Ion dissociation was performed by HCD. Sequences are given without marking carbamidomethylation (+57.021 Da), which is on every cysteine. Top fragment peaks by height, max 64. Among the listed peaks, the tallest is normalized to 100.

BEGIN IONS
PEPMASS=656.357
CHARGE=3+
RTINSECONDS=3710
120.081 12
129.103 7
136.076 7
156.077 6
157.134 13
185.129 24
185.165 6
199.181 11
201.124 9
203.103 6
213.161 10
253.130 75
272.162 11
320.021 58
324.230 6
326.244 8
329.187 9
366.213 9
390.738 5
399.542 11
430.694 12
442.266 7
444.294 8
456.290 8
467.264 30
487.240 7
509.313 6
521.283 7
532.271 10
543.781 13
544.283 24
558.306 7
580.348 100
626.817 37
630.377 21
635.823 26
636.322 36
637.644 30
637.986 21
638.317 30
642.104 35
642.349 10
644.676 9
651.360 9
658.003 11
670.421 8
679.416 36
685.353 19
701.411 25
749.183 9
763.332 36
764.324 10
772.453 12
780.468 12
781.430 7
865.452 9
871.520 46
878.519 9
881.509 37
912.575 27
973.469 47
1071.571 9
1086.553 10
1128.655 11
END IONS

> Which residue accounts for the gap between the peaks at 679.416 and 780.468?
The spacing comes out at 101.052. That corresponds to threonine (T), residue mass 101.048.

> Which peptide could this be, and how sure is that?
TSAM[+15.9949]ENIPIITTVITLPH
Certainty: confident, 99%
Could also be: none

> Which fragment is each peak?
y_1 156.077
y_2 253.130
internal IPI 324.230
y_3 366.213
y_7(2+) 390.738
y_4 467.264
y_5 580.348
y_6 679.416
b_7 763.332
y_7 780.468
y_8 881.509
b_9 973.469
b_10 1086.553

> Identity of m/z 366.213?
That's y_3 at m/z 366.213, in other words the last 3 residues (LPH), charge 1+.

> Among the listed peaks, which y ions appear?
y1, y2, y3, y4, y5, y6, y7 and y8.